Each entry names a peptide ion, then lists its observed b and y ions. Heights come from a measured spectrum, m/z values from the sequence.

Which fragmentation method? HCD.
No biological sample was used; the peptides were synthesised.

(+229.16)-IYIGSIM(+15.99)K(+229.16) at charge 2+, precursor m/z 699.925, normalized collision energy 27
343.254(100) "b1+"
376.276(36) "y1+"
506.318(58) "b2+"
523.311(14) "y2+"
619.402(67) "b3+"
636.395(13) "y3+"
676.423(14) "b4+"
723.427(11) "y4+"
763.455(13) "b5+"
780.449(46) "y5+"
876.539(14) "b6+"
893.533(20) "y6+"
1023.575(9) "b7+"
1056.596(49) "y7+"

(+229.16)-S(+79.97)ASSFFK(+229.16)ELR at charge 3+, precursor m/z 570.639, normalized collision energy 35
175.119(46) "y1+"
288.203(100) "y2+"
397.169(12) "b1+"
417.246(3) "y3+"
461.290(5) "y5++"
534.824(10) "y6++"
578.340(11) "y7++"
621.856(10) "y8++"
647.336(13) "b7++"
657.374(23) "y9++"
711.857(50) "b8++"
768.399(11) "b9++"

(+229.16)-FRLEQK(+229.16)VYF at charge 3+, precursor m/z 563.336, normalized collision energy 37
166.086(65) "y1+"
267.173(48) "b2++"
329.150(100) "y2+"
377.239(22) "b1+"
388.237(96) "b4++"
452.266(30) "b5++"
630.895(52) "b6++"
680.429(39) "b7++"
761.961(17) "b8++"
775.466(39) "b4+"
785.476(43) "y4+"
903.525(61) "b5+"
913.534(52) "y5+"
1042.577(26) "y6+"
1155.661(22) "y7+"

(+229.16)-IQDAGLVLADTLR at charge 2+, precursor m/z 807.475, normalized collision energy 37
175.119(47) "y1+"
288.203(7) "y2+"
343.254(49) "b1+"
389.251(100) "y3+"
471.313(20) "b2+"
504.278(8) "y4+"
575.315(7) "y5+"
586.340(81) "b3+"
657.377(15) "b4+"
688.399(11) "y6+"
714.398(27) "b5+"
787.467(9) "y7+"
827.482(55) "b6+"
900.551(5) "y8+"
926.551(51) "b7+"
957.573(16) "y9+"
1028.610(74) "y10+"
1039.635(18) "b8+"
1110.672(9) "b9+"
1143.637(20) "y11+"
1225.699(32) "b10+"
1271.695(39) "y12+"
1326.747(4) "b11+"

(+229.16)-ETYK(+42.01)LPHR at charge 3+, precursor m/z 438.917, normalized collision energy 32
175.119(24) "y1+"
205.119(20) "y3++"
261.661(2) "y4++"
312.178(11) "y2+"
359.213(5) "b1+"
397.218(3) "b4++"
409.231(100) "y3+"
460.260(12) "b2+"
522.315(20) "y4+"
623.324(13) "b3+"
692.420(5) "y5+"
793.429(20) "b4+"
906.513(3) "b5+"

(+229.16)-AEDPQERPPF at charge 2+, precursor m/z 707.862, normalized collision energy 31
263.139(5) "y2+"
301.207(5) "b1+"
360.192(21) "y3+"
430.250(7) "b2+"
516.293(5) "y4+"
528.270(24) "b7++"
545.277(100) "b3+"
576.796(1) "b8++"
625.322(1) "b9++"
645.336(1) "y5+"
770.388(4) "b5+"
870.447(99) "y7+"
899.431(6) "b6+"
985.474(4) "y8+"
1055.532(3) "b7+"
1114.516(3) "y9+"

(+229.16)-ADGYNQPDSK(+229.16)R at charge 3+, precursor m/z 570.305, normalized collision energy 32
175.119(37) "y1+"
301.207(10) "b1+"
310.208(100) "y3++"
416.234(43) "b2+"
473.256(21) "b3+"
537.299(21) "y7++"
619.409(9) "y3+"
636.319(26) "b4+"
647.341(86) "y9++"
704.855(28) "y10++"
750.362(37) "b5+"
767.899(36) "b10++"
831.489(22) "y5+"
878.421(25) "b6+"
1090.500(59) "b8+"

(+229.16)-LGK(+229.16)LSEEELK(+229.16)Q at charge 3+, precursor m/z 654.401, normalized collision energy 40
343.254(100) "b1+"
379.270(60) "b3++"
400.276(35) "b2+"
435.812(22) "b4++"
479.328(32) "b5++"
504.334(12) "y2+"
543.850(53) "b6++"
608.371(59) "b7++"
672.892(54) "b8++"
746.461(48) "y4+"
757.534(16) "b3+"
781.464(13) "y9++"
809.974(33) "y10++"
875.504(41) "y5+"
1004.546(21) "y6+"
1086.692(13) "b6+"
1091.578(41) "y7+"
1204.662(26) "y8+"

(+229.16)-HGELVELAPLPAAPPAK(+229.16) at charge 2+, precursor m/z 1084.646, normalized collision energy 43
367.229(29) "b1+"
376.276(27) "y1+"
424.251(12) "b2+"
447.313(9) "y2+"
544.366(46) "y3+"
553.293(65) "b3+"
641.418(100) "y4+"
666.377(48) "b4+"
712.456(9) "y5+"
764.440(2) "b13++"
765.446(32) "b5+"
783.493(1) "y6+"
880.545(7) "y7+"
894.488(59) "b6+"
1007.572(22) "b7+"
1078.609(16) "b8+"
1090.682(1) "y9+"
1175.662(1) "b9+"
1288.746(2) "b10+"

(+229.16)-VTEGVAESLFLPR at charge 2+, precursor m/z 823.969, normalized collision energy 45
175.119(100) "y1+"
272.172(94) "y2+"
329.239(88) "b1+"
385.256(13) "y3+"
430.286(32) "b2+"
532.324(18) "y4+"
559.329(49) "b3+"
616.350(93) "b4+"
645.408(10) "y5+"
715.419(93) "b5+"
732.440(27) "y6+"
786.456(46) "b6+"
861.483(5) "y7+"
915.498(37) "b7+"
932.520(7) "y8+"
1002.531(30) "b8+"
1088.610(18) "y10+"
1115.615(5) "b9+"
1318.700(5) "y12+"

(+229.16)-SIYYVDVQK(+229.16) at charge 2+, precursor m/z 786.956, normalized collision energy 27
317.202(32) "b1+"
376.276(31) "y1+"
430.286(53) "b2+"
504.334(30) "y2+"
593.350(44) "b3+"
603.403(100) "y3+"
718.430(44) "y4+"
756.413(38) "b4+"
817.498(34) "y5+"
855.481(30) "b5+"
970.508(63) "b6+"
980.561(29) "y6+"
1069.577(16) "b7+"
1143.625(31) "y7+"
1197.635(13) "b8+"
1256.709(11) "y8+"

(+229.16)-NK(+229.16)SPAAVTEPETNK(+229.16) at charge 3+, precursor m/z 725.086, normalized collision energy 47
344.213(13) "b1+"
351.239(11) "b2++"
376.276(30) "y1+"
394.755(36) "b3++"
409.234(2) "y5++"
443.282(4) "b4++"
478.800(100) "b5++"
490.319(25) "y2+"
514.319(86) "b6++"
563.853(17) "b7++"
591.366(39) "y3+"
614.377(7) "b8++"
701.471(9) "b2+"
720.409(14) "y4+"
727.424(2) "b10++"
788.503(13) "b3+"
817.462(34) "y5+"
946.504(1) "y6+"
956.593(9) "b5+"
1027.630(10) "b6+"
1047.552(3) "y7+"
1126.698(3) "b7+"

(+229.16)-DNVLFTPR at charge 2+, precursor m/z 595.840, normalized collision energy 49
175.119(34) "y1+"
272.172(29) "y2+"
345.197(46) "b1+"
459.240(100) "b2+"
520.288(3) "y4+"
558.308(76) "b3+"
633.372(3) "y5+"
671.393(27) "b4+"
818.461(3) "b5+"
846.483(5) "y7+"

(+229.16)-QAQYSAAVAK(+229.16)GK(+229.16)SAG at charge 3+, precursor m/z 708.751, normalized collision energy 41
429.266(100) "b2+"
503.326(9) "y6++"
538.845(31) "y7++"
588.379(16) "y8++"
591.366(16) "y4+"
623.898(12) "y9++"
648.388(65) "y5+"
738.932(13) "b10++"
767.443(4) "b11++"
848.493(28) "y13++"
878.457(31) "b6+"
949.494(34) "b7+"
1005.646(16) "y6+"
1048.562(25) "b8+"
1076.683(29) "y7+"
1119.600(13) "b9+"
1175.751(13) "y8+"
1246.788(7) "y9+"